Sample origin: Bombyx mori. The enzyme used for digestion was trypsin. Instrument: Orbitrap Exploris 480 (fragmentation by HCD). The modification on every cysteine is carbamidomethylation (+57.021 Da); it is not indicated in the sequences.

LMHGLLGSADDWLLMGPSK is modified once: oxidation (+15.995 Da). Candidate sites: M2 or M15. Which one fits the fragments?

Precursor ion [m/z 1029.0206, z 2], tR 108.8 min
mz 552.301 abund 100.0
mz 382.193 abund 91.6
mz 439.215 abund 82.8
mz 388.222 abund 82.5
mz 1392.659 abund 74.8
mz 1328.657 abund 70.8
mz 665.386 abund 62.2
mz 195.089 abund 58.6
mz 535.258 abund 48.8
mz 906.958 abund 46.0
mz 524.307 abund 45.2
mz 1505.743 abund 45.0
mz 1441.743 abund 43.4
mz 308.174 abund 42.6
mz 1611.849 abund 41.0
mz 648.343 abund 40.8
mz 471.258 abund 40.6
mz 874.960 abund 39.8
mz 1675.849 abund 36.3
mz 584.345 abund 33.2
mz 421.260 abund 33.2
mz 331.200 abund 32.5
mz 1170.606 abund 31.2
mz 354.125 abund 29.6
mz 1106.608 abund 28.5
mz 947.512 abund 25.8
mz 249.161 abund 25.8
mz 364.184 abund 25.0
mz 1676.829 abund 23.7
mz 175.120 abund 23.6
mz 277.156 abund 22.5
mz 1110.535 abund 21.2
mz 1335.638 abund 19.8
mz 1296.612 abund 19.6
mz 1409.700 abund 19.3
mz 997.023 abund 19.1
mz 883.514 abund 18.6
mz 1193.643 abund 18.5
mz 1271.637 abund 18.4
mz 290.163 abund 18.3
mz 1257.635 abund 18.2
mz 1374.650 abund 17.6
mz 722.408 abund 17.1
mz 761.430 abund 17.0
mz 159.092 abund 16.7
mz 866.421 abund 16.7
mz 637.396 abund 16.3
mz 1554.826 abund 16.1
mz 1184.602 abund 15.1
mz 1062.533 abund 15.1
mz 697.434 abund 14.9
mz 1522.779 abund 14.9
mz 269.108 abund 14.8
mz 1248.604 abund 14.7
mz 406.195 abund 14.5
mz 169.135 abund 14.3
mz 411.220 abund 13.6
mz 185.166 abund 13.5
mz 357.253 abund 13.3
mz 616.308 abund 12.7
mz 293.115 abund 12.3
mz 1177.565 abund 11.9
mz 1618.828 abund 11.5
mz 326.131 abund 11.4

Assigned site M15: LMHGLLGSADDWLLM(ox)GPSK. M15 accounts for b3 at 382.193, b4 at 439.215 and b5 at 552.301, which M2 cannot do.

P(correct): 99%
Peak assignments: 159.09 [imm. W], 195.09 [internal HG], 269.11 [internal MH], 308.17 [internal HGL], 326.13 [internal MHG], 331.20 [y3], 364.18 [b3-H2O], 382.19 [b3], 388.22 [y4], 411.22 [a4], 421.26 [internal HGLL], 439.22 [b4], 471.26 [y5-CH4SO], 524.31 [a5], 535.26 [y5], 552.30 [b5], 584.35 [y6-CH4SO], 648.34 [y6], 665.39 [b6], 697.43 [y7-CH4SO], 722.41 [b7], 761.43 [y7], 874.96 [y17-CH4SO++], 883.51 [y8-CH4SO], 906.96 [y17++], 947.51 [y8], 997.02 [parent-CH4SO++], 1062.53 [y9], 1110.54 [b11], 1177.57 [y10], 1184.60 [y11-CH4SO], 1248.60 [y11], 1271.64 [y12-CH4SO], 1296.61 [b12], 1328.66 [y13-CH4SO], 1335.64 [y12], 1374.65 [y13-H2O], 1392.66 [y13], 1409.70 [b13], 1441.74 [y14-CH4SO], 1505.74 [y14], 1522.78 [b14], 1554.83 [y15-CH4SO], 1611.85 [y16-CH4SO], 1618.83 [y15], 1675.85 [y16]